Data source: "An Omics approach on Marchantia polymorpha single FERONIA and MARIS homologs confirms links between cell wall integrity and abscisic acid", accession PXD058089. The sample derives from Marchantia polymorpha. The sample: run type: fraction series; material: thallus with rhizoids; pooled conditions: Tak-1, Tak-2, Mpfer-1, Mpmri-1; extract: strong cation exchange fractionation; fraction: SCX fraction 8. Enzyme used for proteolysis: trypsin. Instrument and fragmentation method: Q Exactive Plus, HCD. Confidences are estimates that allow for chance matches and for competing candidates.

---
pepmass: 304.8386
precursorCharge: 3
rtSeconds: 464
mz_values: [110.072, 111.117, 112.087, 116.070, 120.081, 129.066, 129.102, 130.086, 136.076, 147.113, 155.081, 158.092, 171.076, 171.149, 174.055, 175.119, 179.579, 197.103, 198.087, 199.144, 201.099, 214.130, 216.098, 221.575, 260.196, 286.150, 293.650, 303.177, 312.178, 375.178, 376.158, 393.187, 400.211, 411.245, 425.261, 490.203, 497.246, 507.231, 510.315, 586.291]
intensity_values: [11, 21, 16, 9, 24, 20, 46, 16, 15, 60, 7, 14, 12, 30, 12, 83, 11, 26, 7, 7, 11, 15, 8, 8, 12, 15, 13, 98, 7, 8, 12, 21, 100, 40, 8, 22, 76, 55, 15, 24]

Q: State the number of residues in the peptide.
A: Residue count: 8.

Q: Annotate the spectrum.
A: 175.12 -> y1, 303.18 -> y2, 586.29 -> y5, 293.65 -> y5²⁺, 400.21 -> y7²⁺, 158.09 -> y1-NH3, 286.15 -> y2-NH3, 112.09 -> R-NH3 immonium

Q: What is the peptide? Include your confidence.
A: LGRPADQR
Conf.: 0.98